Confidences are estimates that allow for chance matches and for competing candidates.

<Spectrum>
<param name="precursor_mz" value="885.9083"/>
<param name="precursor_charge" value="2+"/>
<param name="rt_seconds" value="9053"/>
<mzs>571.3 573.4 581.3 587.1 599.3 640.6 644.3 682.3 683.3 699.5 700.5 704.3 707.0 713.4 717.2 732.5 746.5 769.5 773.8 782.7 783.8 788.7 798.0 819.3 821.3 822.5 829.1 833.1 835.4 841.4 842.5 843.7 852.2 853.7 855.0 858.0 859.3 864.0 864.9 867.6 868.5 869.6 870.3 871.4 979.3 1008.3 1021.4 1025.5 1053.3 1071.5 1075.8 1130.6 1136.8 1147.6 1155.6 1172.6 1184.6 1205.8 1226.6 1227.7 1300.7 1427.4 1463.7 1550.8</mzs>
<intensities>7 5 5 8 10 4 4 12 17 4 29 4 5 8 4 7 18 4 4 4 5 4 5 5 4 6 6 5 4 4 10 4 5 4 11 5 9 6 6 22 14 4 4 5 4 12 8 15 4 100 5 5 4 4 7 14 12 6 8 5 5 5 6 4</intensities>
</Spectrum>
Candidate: TEIENLPDLFQYSSD
Certainty: near certain, 99%
Close rivals: none
Modified residues: none
Share of listed intensity explained: 50%
Backbone bonds with an ion: 8 of 14
Termini: one end was not made by the enzyme
Order not fixed by the main ion series: T1-N5, P7-D8, S14-D15
Fragment ions: 599.3 = y5, 746.5 = y6, 859.3 = y7, 1071.5 = y9, 1184.6 = y10, 700.5 = b6, 1025.5 = b9, 1172.6 = b10, 1300.7 = b11, 1463.7 = b12, 1550.8 = b13, 581.3 = y5-H2O, 841.4 = y7-H2O, 842.5 = y7-NH3, 682.3 = b6-H2O, 683.3 = b6-NH3, 1155.6 = b10-NH3

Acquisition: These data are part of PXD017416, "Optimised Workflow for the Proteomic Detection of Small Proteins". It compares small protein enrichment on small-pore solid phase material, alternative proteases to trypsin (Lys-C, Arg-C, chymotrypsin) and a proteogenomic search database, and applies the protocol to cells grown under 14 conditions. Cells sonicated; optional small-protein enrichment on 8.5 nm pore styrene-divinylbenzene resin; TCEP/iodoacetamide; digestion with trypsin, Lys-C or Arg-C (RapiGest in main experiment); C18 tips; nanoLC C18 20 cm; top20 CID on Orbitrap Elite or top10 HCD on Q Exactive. The sample: organism: Bacillus subtilis; strain: 168 trp+; material: cells; extract: Arg-C digest; method: LTQ Orbitrap Elite, CID. Digestion: trypsin. Fragmentation was done with CID. MS2 resolution: low (0.5 m/z tolerance).